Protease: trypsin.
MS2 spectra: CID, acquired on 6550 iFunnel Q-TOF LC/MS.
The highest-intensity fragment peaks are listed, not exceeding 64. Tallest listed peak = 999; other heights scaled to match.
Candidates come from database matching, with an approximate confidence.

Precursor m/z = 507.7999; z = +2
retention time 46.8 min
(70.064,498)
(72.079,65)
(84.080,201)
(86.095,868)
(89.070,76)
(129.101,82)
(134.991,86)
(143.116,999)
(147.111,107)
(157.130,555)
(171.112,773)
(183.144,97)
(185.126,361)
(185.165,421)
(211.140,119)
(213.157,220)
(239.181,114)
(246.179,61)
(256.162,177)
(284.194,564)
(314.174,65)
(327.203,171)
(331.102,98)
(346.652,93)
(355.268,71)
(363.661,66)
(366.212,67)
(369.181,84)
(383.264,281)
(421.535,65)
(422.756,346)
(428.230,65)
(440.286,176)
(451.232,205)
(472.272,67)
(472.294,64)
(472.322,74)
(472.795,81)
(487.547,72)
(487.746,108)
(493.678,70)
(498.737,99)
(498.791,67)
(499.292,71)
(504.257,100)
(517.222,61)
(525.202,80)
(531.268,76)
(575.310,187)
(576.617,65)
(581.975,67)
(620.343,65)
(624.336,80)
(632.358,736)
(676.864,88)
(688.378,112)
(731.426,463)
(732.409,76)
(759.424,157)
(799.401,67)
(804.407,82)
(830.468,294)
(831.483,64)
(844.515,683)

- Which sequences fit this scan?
  ALAALAIEDK (confidence 0.90)

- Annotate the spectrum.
  86.095  L/I immonium
157.130  a2
185.126  b2
830.468  y8
84.080  K-NH3 immonium
575.310  y5
256.162  b3
440.286  b5
327.203  b4
759.424  y7
688.378  y6
147.111  y1
504.257  y4
129.101  y1-H2O
499.292  prec-H2O^2 iso1
472.272  y9^2
498.791  prec-H2O^2

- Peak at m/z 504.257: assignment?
  Peak at m/z 504.257, assigned y4: the last 4 residues (IEDK), charge 1+.